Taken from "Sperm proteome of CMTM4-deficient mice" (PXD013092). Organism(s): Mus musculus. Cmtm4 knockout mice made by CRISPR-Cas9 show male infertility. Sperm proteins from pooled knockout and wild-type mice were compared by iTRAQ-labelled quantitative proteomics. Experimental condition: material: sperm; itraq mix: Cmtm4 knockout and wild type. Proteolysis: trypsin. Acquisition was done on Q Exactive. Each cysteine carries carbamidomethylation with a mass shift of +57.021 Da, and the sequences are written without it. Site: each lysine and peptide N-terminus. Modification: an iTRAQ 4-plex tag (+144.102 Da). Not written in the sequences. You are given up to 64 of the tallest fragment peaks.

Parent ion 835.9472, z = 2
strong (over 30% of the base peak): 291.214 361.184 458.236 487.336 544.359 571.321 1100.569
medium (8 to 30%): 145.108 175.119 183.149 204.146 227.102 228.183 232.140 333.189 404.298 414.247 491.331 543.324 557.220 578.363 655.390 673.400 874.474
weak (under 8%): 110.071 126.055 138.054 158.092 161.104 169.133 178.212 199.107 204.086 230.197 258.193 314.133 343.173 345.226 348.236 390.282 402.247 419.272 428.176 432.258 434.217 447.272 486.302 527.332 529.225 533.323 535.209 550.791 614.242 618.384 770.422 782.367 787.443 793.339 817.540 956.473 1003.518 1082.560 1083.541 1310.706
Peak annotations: cleaved tag (145.108), int(EP-CO) (199.107), a1 (204.146), int(EP) (227.102), b1 (232.140), y1 (291.214), int(PES) (314.133), a2 (333.189), b2-H2O (343.173), b2 (361.184), y2 (390.282), int(PESN) (428.176), b3 (458.236), y3 (487.336), y4-NH3 (527.332), a4 (543.324), y4 (544.359), y9++ (550.791), int(PESNE) (557.220), b4 (571.321), int(PESNEG) (614.242), y5-H2O (655.390), y5 (673.400), y6-NH3 (770.422), y6 (787.443), y7 (874.474), y8 (1003.518), y9-H2O (1082.560), y9-NH3 (1083.541), y9 (1100.569), y11 (1310.706)
Sequence: SEPIPESNEGPVK
How sure: 99%
Modified residues: only the fixed ones
Elemental formula: C67[13C]6H119N17[15N]2O25
Calculated mass: 1669.8767 Da
Intensity explained: 76%
Protein match: Protein disulfide-isomerase A3 (Pdia3, P27773)
Species: Mus musculus
Measured neutral mass: 1669.880 Da
Residues the ladder does not order: none